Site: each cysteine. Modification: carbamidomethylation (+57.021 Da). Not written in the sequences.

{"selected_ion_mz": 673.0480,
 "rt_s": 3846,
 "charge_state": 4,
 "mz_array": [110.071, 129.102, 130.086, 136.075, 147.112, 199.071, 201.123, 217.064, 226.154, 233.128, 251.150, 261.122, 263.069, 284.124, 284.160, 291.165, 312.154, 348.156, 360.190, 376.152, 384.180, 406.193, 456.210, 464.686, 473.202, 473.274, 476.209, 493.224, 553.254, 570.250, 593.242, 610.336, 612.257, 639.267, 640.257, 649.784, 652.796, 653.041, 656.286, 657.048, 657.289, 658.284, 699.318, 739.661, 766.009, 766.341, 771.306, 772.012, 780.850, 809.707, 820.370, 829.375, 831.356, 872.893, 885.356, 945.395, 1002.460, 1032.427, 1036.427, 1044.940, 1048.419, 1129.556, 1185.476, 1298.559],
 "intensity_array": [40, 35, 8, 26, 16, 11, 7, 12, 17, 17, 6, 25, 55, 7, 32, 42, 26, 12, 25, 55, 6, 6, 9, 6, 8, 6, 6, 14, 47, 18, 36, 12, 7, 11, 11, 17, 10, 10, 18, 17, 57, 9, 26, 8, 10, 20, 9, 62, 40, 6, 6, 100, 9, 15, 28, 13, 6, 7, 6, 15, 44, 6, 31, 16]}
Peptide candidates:
- M[Oxidation]DIPKDDNSPYVLHYNDYSDGSK	0.99
Modifications: oxidation on M1 | Molecular formula: C116H169N29O43S | Precursor mass error: -0.8 ppm | Cleavages seen: 19 of 22 | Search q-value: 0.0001 | Measured neutral mass: 2688.163 Da | Stretches of unproven order: M1-D2, G21-S22
Fragment annotation: 110.071 = imm. H, 129.102 = y1-18, 130.086 = y1-17, 136.075 = imm. Y, 147.112 = y1, 199.071 = b2-64, 226.154 = int(PK), 233.128 = int(PY-28), 251.150 = int(LH), 261.122 = int(PY), 263.069 = b2, 291.165 = y3, 312.154 = b3-64, 348.156 = a3, 360.190 = int(PYV), 376.152 = b3, 406.193 = y4, 456.210 = int(PKDD), 464.686 = b8-17(2+), 473.202 = b4, 473.274 = int(PYVL), 493.224 = y5, 553.254 = y14(3+), 570.250 = int(PKDDN), 593.242 = y10(2+), 610.336 = int(PYVLH), 649.784 = y11(2+), 656.286 = y6, 657.048 = prec-64(4+), 699.318 = y12(2+), 739.661 = y19(3+), 771.306 = y7, 772.012 = y20(3+), 780.850 = y13(2+), 809.707 = y21(3+), 820.370 = y14-18(2+), 829.375 = y14(2+), 831.356 = b7, 872.893 = y15(2+), 885.356 = y8, 945.395 = b8, 1032.427 = b9, 1036.427 = y18-17(2+), 1044.940 = y18(2+), 1048.419 = y9, 1185.476 = y10, 1298.559 = y11

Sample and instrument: The sample under study is from Marchantia polymorpha. Experimental condition: run type: fraction series; material: thallus with rhizoids; pooled conditions: Tak-1, Tak-2, Mpfer-1, Mpmri-1; extract: strong cation exchange fractionation; fraction: SCX fraction 6. Proteins were cut into peptides with trypsin. The measurements used Q Exactive Plus as the mass spectrometer and HCD for fragmentation.